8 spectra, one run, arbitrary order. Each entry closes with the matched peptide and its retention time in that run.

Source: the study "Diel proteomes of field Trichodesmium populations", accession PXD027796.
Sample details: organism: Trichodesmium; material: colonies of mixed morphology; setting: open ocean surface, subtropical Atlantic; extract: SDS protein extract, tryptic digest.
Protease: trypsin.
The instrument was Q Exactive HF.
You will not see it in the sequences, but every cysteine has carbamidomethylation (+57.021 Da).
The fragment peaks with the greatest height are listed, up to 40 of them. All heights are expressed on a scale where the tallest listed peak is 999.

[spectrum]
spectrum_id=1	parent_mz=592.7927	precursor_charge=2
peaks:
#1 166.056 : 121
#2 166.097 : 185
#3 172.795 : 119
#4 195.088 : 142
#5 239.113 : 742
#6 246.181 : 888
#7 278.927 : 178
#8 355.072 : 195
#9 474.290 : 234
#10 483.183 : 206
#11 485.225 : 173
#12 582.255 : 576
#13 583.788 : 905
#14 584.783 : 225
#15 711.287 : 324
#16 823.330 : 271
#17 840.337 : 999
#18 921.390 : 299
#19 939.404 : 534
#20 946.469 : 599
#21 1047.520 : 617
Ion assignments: 246.181 y2 | 474.290 y4 | 946.469 y8 | 1047.520 y9 | 239.113 b2 | 483.183 b4 | 582.255 b5 | 711.287 b6 | 840.337 b7 | 939.404 b8 | 921.390 b8-18 | 583.788 prec-18^2+
Proposed peptide: HTEDVEEVVK
Chance of being right: 99%
Eluted at 56.0 min

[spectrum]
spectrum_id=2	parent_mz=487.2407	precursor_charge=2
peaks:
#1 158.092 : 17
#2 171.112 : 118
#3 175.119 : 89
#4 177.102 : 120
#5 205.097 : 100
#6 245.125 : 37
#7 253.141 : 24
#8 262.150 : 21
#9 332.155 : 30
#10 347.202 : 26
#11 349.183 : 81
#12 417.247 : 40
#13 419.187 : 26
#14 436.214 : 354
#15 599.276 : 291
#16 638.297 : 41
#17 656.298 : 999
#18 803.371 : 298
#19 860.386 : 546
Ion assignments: 175.119 y1 | 262.150 y2 | 349.183 y3 | 436.214 y4 | 599.276 y5 | 656.298 y6 | 803.371 y7 | 860.386 y8 | 171.112 b2 | 158.092 y1-17 | 245.125 y2-17 | 332.155 y3-17 | 419.187 y4-17 | 177.102 int GF-28 | 205.097 int GF
Proposed peptide: LGFGYSSSR
Chance of being right: 99%
Eluted at 83.9 min

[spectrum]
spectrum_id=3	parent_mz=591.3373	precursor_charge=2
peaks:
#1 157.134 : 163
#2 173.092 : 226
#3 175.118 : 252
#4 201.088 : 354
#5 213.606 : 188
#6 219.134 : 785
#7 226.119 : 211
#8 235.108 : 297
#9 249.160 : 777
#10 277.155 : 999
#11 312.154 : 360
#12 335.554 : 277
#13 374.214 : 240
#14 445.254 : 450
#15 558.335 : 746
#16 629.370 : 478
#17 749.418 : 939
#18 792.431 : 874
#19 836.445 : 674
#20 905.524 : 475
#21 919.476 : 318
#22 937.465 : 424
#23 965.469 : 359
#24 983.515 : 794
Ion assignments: 175.118 y1 | 374.214 y4 | 445.254 y5 | 558.335 y6 | 629.370 y7 | 792.431 y8 | 905.524 y9 | 277.155 b2 | 249.160 a2 | 235.108 int YA
Proposed peptide: LYLYALAAAGR
Chance of being right: 99%
Eluted at 155.8 min

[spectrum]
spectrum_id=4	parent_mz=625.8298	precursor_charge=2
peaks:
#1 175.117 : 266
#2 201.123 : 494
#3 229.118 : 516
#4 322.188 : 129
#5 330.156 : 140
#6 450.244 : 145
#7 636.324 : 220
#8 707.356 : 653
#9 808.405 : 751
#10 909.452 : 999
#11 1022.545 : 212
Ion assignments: 175.117 y1 | 322.188 y2 | 450.244 y3 | 636.324 y4 | 707.356 y5 | 808.405 y6 | 909.452 y7 | 1022.545 y8 | 229.118 b2 | 201.123 a2
Proposed peptide: LDITTAWQFR
Chance of being right: 99%
Eluted at 168.1 min

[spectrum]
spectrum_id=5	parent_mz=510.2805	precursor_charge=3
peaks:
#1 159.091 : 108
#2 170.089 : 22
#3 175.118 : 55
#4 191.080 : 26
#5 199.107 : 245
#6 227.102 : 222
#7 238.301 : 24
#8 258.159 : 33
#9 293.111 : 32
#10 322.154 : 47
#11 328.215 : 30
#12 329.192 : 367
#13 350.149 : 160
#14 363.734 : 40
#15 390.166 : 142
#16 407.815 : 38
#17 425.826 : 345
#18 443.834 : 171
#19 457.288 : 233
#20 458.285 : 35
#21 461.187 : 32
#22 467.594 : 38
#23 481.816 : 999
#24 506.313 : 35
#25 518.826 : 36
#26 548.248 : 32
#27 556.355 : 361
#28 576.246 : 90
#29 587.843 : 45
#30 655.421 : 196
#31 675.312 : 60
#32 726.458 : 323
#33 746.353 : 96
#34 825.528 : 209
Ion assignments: 175.118 y1 | 329.192 y3 | 457.288 y4 | 556.355 y5 | 655.421 y6 | 328.215 y6^2+ | 726.458 y7 | 363.734 y7^2+ | 825.528 y8 | 506.313 y9^2+ | 587.843 y10^2+ | 467.594 y12^3+ | 199.107 int PE-28 | 227.102 int PE | 293.111 int EY | 322.154 int YW-28 | 350.149 int YW | 390.166 int PEY | 576.246 int PEYW | 675.312 int PEYWV | 746.353 int PEYWVA | 159.091 imm. W
Proposed peptide: GAPEYWVAVVKPGR
Chance of being right: 99%
Eluted at 131.6 min

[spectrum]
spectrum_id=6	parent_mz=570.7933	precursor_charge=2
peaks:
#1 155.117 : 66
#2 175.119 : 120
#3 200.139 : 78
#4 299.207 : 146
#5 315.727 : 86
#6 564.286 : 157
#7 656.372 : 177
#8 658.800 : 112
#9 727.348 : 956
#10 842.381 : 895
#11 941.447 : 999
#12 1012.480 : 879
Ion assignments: 175.119 y1 | 564.286 y4 | 727.348 y5 | 842.381 y6 | 941.447 y7 | 1012.480 y8 | 200.139 b2 | 299.207 b3
Proposed peptide: KAVDYFQNR
Chance of being right: 99%
Eluted at 63.6 min

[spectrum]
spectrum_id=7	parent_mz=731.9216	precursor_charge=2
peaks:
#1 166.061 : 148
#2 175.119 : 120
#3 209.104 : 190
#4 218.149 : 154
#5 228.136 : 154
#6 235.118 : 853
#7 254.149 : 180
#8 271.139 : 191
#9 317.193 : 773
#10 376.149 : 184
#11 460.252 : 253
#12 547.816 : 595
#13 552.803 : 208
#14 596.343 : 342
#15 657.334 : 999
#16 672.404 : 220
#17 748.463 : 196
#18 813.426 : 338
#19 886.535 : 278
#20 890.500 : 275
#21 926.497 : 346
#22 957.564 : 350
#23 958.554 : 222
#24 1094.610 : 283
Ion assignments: 218.149 y2 | 460.252 y4 | 672.404 y6 | 886.535 y8 | 957.564 y9 | 1094.610 y10 | 547.816 y10^2+ | 596.343 y11^2+ | 890.500 b9 | 254.149 b3-18
Proposed peptide: ASLPHATIVLNQAK
Chance of being right: 99%
Eluted at 100.4 min

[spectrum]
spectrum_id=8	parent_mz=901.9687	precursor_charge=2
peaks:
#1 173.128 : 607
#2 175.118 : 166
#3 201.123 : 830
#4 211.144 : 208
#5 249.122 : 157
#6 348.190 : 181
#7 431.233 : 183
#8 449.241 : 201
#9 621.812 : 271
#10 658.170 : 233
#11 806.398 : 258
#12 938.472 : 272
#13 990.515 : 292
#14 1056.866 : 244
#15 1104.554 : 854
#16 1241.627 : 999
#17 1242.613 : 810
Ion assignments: 175.118 y1 | 806.398 y6 | 990.515 y8 | 1104.554 y9 | 1241.627 y10 | 201.123 b2 | 348.190 b3 | 449.241 b4 | 431.233 b4-18 | 173.128 a2 | 249.122 int FT
Proposed peptide: TVFTIHNLAYQGPWR
Chance of being right: 99%
Eluted at 159.9 min